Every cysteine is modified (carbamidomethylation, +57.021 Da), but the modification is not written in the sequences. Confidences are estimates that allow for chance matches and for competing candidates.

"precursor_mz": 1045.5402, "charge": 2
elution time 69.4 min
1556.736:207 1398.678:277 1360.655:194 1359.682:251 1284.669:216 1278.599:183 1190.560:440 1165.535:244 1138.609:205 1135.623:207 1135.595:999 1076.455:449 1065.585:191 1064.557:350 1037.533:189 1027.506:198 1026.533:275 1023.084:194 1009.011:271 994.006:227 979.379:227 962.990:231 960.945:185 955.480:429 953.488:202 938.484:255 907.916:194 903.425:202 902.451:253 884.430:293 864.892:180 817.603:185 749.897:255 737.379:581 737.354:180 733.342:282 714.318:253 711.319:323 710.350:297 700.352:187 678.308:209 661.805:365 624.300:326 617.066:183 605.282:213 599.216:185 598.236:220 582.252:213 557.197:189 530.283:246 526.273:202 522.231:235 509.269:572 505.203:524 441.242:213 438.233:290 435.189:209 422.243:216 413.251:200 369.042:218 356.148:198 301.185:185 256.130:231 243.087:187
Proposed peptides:
1. ELEENLNIAIDVIDAYQK [90%]
Elemental formula: C92H148N22O33
Cleavages seen: 6 of 17
Source protein: Ataxin-10 (ATXN10, Q9UBB4)
Ions assigned:
1556.736:207(n/a) 1398.678:277(n/a) 1360.655:194(n/a) 1359.682:251(n/a) 1284.669:216(n/a) 1278.599:183(n/a) 1190.560:440(n/a) 1165.535:244(n/a) 1138.609:205(n/a) 1135.623:207(n/a) 1135.595:999(y10) 1076.455:449(n/a) 1065.585:191(n/a) 1064.557:350(y9) 1037.533:189(n/a) 1027.506:198(n/a) 1026.533:275(n/a) 1023.084:194(n/a) 1009.011:271(n/a) 994.006:227(n/a) 979.379:227(n/a) 962.990:231(n/a) 960.945:185(n/a) 955.480:429(n/a) 953.488:202(n/a) 938.484:255(n/a) 907.916:194(n/a) 903.425:202(n/a) 902.451:253(n/a) 884.430:293(n/a) 864.892:180(n/a) 817.603:185(n/a) 749.897:255(n/a) 737.379:581(y6) 737.354:180(n/a) 733.342:282(n/a) 714.318:253(n/a) 711.319:323(b6-NH3) 710.350:297(n/a) 700.352:187(n/a) 678.308:209(n/a) 661.805:365(n/a) 624.300:326(y5) 617.066:183(n/a) 605.282:213(n/a) 599.216:185(n/a) 598.236:220(b5-NH3) 582.252:213(n/a) 557.197:189(n/a) 530.283:246(n/a) 526.273:202(n/a) 522.231:235(n/a) 509.269:572(y4) 505.203:524(n/a) 441.242:213(n/a) 438.233:290(y3) 435.189:209(n/a) 422.243:216(n/a) 413.251:200(n/a) 369.042:218(n/a) 356.148:198(n/a) 301.185:185(n/a) 256.130:231(n/a) 243.087:187(n/a)

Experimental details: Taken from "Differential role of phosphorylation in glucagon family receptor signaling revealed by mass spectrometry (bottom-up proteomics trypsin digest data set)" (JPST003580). The material is from Homo sapiens. Conditions of this sample: strain: FreeStyle 293-F; material: cells; treatment: vehicle (DMSO); time: 10 min. Proteolysis: trypsin.